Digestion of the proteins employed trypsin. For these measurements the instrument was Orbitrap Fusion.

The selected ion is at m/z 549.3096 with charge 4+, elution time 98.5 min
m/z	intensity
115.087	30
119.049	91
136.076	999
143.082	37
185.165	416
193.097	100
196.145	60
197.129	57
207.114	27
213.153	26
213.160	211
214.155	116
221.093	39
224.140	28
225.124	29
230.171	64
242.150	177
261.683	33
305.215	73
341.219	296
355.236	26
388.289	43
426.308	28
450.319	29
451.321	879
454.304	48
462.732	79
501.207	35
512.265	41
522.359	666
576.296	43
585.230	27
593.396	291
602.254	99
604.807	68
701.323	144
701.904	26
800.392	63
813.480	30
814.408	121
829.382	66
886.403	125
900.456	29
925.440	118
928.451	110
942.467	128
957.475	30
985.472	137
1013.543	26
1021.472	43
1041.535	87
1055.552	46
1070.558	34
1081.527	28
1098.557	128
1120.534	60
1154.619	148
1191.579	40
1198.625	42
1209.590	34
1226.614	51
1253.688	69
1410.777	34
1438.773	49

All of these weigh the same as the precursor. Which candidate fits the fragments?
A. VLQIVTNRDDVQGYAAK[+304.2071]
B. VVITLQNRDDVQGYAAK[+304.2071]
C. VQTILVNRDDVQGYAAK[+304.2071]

Select A (VLQIVTNRDDVQGYAAK[+304.2071]).

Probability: 99%
Fragment assignments:
Y immonium 136.08
y(1) 451.32
y(2) 522.36
a(2) 185.17
b(3) 341.22
y(3) 593.40
b(2) 213.16
LQ internal 242.15
b(10) 1154.62
LQ-28 internal 214.16
GY-28 internal 193.10
cleaved tag 305.22
b(11) 1253.69
b(13) 1438.77
b(4) 454.30
GY internal 221.09
AA internal 143.08
NRDD internal 501.21
a(13) 1410.78
y(2)(2+) 261.68
y(5) 813.48
AA-28 internal 115.09
a(4) 426.31
LQI internal 355.24